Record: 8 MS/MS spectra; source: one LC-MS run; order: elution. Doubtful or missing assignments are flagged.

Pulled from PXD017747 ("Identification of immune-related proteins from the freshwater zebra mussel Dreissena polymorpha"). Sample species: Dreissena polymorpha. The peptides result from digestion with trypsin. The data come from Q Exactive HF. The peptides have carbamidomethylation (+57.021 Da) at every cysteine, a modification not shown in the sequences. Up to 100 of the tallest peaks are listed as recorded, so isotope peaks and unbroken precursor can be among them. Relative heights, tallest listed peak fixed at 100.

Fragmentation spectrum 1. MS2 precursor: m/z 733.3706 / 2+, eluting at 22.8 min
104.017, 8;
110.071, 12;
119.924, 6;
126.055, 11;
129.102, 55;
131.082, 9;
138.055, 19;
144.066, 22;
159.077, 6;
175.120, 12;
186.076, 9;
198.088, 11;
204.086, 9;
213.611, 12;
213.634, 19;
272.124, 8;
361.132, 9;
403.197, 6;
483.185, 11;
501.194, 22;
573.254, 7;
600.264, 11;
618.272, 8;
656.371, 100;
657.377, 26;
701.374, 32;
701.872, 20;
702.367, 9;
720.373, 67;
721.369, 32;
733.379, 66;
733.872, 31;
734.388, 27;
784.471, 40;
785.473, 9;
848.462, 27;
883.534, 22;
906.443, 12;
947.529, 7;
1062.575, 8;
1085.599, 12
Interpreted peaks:
  131.082 a2
  159.077 b2
  175.120 y1
  198.088 b3-18
  501.194 b6-18
  600.264 b7-18
  618.272 b7
  656.371 y6-64
  657.377 y6-64 M+1
  701.374 precursor-64^2+
  701.872 precursor-64^2+ M+1
  720.373 y6
  784.471 y7-64
  785.473 y7-64 M+1
  848.462 y7
  883.534 y8-64
  947.529 y8
  1062.575 y9
  1085.599 y10-64
Proposed peptide: GTGTSDVKPLTM[Oxidation]SR (90%)
Calculated mass: 1464.7242 Da | Intensity explained: 53% | Bond coverage: 6 of 13 | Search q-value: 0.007

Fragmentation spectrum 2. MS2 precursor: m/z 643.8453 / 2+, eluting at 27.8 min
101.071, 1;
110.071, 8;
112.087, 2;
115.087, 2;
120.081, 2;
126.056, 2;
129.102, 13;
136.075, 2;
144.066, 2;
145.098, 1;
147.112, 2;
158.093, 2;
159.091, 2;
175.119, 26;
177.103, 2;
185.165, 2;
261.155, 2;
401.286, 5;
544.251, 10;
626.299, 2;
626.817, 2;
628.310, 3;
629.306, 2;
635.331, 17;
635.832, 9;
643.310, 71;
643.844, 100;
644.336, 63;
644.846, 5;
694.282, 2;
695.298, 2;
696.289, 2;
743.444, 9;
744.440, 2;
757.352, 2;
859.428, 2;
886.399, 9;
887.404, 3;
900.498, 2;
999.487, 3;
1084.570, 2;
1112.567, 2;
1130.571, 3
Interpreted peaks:
  101.071 imm(Q)
  112.087 imm(R-17)
  158.093 y1-17
  175.119 y1
  401.286 y3
  544.251 b5
  635.331 precursor-17^2+
  635.832 precursor-17^2+ M+1
  643.844 precursor^2+
  743.444 y6
  757.352 b7
  886.399 b8
  887.404 b8 M+1
  999.487 b9
  1084.570 a10
  1112.567 b10
  1130.571 y10
Proposed peptide: RGSQDNVEIIR (99%)
Calculated mass: 1285.6739 Da | Intensity explained: 50% | Bond coverage: 6 of 10 | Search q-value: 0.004

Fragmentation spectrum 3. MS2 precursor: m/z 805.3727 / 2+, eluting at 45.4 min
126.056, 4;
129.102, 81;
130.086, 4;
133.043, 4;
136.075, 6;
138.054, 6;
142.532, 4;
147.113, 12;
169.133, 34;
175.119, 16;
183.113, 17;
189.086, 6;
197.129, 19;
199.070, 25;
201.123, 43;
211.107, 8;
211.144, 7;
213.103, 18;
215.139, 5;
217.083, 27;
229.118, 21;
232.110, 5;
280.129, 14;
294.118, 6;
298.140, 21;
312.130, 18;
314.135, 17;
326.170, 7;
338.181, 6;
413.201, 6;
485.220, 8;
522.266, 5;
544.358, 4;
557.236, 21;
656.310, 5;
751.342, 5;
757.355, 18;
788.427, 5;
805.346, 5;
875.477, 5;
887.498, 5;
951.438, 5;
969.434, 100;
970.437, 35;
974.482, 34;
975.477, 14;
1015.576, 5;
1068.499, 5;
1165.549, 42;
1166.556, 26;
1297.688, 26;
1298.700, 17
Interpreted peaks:
  129.102 y1-18
  130.086 y1-17
  133.043 imm(C(cam))
  136.075 imm(Y)
  147.113 y1
  169.133 internal-PV-28
  189.086 internal-SE-28
  197.129 internal-PV
  199.070 internal-SE-18
  201.123 a2
  211.107 b2-18
  217.083 internal-SE
  229.118 b2
  298.140 b3-18
  314.135 internal-SEP
  326.170 internal-EPV
  413.201 internal-VSEP
  485.220 y8^2+
  557.236 y4
  656.310 y5
  757.355 y6
  969.434 y8
  970.437 y8 M+1
  1068.499 y9
  1165.549 y10
  1166.556 y10 M+1
Proposed peptide: EVSEPVPDTVCYSK (99%)
Calculated mass: 1608.7341 Da | Intensity explained: 70% | Bond coverage: 8 of 13 | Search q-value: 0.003

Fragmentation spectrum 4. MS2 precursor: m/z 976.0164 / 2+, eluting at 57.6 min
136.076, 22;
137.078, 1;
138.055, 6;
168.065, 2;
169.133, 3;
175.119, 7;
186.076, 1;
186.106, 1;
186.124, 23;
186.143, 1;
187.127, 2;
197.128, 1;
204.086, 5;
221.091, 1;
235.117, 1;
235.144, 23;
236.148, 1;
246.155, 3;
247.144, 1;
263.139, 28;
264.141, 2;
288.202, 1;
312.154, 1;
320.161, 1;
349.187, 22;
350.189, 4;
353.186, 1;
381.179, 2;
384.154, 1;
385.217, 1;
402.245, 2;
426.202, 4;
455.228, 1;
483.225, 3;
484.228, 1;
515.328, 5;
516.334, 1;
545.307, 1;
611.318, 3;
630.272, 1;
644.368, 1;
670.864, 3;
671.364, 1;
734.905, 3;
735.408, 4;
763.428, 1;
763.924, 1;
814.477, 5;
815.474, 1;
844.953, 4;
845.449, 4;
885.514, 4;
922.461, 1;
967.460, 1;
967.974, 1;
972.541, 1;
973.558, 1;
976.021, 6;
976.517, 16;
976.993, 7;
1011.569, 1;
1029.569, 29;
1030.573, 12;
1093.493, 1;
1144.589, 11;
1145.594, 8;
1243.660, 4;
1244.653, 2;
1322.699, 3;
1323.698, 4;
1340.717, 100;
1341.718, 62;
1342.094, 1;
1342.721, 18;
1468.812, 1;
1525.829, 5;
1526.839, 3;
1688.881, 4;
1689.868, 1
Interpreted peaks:
  136.076 imm(Y)
  137.078 imm(Y) M+1
  169.133 internal-PV-28
  175.119 y1
  186.124 internal-GK
  187.127 internal-GK M+1
  197.128 internal-PV
  221.091 internal-YG
  235.144 a2
  236.148 a2 M+1
  263.139 b2
  264.141 b2 M+1
  288.202 y2
  312.154 internal-PVD
  320.161 internal-VYG
  349.187 internal-YGK
  350.189 internal-YGK M+1
  385.217 y3-17
  402.245 y3
  426.202 b3
  455.228 a4
  483.225 b4
  484.228 b4 M+1
  515.328 y4
  516.334 y4 M+1
  611.318 b5
  644.368 y5
  670.864 y13^2+
  671.364 y13^2+ M+1
  734.905 y14^2+
  735.408 y14^2+ M+1
  763.428 y15^2+
  763.924 y15^2+ M+1
  814.477 y7
  815.474 y7 M+1
  844.953 y16^2+
  845.449 y16^2+ M+1
  885.514 y8
  922.461 b8
  972.541 y9
  976.021 precursor^2+
  1029.569 y10
  1030.573 y10 M+1
  1144.589 y11
  1145.594 y11 M+1
  1243.660 y12
  1244.653 y12 M+1
  1322.699 y13-18
  1323.698 y13-17
  1340.717 y13
  1341.718 y13 M+1
  1342.721 y13 M+2
  1468.812 y14
  1525.829 y15
  1526.839 y15 M+1
  1688.881 y16
Proposed peptide: YVYGKPVDGSAGLEINIR (99%)
Calculated mass: 1950.0211 Da | Intensity explained: 89% | Bond coverage: 15 of 17 | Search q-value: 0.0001

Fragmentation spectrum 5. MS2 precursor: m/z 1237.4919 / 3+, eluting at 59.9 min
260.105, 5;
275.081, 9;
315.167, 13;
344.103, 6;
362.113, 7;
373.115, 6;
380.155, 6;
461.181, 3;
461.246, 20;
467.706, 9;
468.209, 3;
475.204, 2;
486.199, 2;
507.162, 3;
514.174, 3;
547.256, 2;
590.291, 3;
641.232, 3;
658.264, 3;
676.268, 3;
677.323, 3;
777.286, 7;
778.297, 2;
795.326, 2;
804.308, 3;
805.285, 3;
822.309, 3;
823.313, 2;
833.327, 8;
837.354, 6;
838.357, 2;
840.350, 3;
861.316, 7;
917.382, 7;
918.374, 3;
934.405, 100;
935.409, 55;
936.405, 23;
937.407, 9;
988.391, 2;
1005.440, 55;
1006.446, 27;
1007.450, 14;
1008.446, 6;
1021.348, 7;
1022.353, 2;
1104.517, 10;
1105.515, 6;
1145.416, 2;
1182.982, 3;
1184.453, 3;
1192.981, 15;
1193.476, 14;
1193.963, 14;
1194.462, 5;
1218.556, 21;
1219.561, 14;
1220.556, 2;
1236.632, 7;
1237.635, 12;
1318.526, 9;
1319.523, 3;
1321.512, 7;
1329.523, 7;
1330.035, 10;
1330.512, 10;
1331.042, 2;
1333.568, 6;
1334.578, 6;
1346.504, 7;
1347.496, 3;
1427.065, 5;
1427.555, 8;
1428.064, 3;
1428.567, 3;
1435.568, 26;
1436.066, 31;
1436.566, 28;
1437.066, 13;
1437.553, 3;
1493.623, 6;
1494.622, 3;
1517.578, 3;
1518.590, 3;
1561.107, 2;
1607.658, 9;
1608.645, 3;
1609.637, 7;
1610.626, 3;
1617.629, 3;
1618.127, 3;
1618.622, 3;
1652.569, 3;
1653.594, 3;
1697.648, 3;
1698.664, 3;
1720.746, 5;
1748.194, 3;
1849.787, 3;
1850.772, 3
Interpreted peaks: none made
Proposed peptide: no peptide assigned

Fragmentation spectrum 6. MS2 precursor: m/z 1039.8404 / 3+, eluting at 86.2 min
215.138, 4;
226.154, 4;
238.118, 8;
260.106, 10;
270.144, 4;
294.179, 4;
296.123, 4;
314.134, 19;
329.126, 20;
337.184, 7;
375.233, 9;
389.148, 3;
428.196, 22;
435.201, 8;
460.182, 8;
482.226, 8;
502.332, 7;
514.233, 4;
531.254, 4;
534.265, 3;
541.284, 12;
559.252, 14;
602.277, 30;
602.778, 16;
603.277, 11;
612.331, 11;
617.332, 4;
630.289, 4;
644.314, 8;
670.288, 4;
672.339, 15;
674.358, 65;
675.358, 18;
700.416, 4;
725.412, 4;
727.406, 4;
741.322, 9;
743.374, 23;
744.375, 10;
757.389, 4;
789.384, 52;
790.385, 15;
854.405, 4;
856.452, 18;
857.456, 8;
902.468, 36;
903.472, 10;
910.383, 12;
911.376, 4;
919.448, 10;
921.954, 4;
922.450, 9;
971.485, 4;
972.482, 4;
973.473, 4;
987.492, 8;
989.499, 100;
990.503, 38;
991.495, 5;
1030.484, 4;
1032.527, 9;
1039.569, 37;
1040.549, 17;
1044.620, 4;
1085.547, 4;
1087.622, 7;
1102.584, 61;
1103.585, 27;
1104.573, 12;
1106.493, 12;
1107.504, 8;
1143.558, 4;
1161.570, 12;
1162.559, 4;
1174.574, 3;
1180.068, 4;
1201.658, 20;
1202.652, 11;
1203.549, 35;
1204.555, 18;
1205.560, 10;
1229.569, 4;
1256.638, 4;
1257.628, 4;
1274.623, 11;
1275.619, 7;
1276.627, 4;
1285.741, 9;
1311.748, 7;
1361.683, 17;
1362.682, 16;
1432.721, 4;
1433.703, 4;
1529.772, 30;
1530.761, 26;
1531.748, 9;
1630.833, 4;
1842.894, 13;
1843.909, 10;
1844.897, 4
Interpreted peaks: none made
Proposed peptide: no peptide assigned
A peptide near this m/z would explain some peaks: MGAEAVLALMDATPDTPACVISLDGNQTVR (3+), giving b3 260.106, y3 375.233, b4 389.148, b6 559.252, y5 617.332, b7 672.339, y6 674.358, b8 743.374, y7 789.384, y8 902.468, y9 989.499, y10 1102.584, y11 1201.658, y12 1361.683, y13 1432.721, y14 1529.772, y17 1842.894

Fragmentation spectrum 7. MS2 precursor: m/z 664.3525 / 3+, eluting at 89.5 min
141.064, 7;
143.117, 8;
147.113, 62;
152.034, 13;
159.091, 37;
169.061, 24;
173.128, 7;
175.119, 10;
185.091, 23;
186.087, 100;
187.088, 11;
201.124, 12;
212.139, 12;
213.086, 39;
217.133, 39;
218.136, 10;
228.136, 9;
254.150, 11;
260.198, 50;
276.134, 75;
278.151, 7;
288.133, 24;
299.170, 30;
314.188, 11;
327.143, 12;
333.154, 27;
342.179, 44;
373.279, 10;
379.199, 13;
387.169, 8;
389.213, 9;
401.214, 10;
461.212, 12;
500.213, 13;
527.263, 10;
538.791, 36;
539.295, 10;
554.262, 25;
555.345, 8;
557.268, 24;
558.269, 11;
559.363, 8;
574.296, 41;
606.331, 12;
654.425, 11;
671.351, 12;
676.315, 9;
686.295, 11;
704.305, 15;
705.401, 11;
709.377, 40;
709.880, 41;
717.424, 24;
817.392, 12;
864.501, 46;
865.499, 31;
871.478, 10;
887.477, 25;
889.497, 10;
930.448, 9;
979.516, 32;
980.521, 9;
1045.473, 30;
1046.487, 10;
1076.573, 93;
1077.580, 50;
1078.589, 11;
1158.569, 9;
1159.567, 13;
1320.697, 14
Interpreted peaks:
  147.113 y1
  159.091 imm(W)
  169.061 b2-17
  185.091 internal-PD-28
  186.087 b2
  187.088 b2 M+1
  213.086 internal-PD
  260.198 y2
  276.134 internal-QF
  288.133 internal-TW
  333.154 b3
  342.179 internal-PPF
  373.279 y3
  461.212 b4
  538.791 y9^2+
  539.295 y9^2+ M+1
  554.262 internal-PPFPD
  557.268 b5-17
  558.269 b5-17 M+1
  559.363 y4
  574.296 b5
  671.351 b6
  704.305 internal-PDFGTW
  709.377 y12^2+
  709.880 y12^2+ M+1
  717.424 y6
  864.501 y7
  865.499 y7 M+1
  979.516 y8
  980.521 y8 M+1
  1076.573 y9
  1077.580 y9 M+1
  1078.589 y9 M+2
  1320.697 y11
Proposed peptide: GQFQLPPFPDFGTWIIK (99%)
Calculated mass: 1990.0353 Da | Intensity explained: 71% | Bond coverage: 13 of 16 | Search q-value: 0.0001

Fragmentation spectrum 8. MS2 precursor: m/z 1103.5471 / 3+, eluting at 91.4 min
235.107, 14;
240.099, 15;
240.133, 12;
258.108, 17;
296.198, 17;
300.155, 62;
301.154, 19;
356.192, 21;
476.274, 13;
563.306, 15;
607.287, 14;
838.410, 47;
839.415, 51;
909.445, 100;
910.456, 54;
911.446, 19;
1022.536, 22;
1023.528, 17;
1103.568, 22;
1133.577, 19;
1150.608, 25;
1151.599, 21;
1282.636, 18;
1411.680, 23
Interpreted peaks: none made
Proposed peptide: unassigned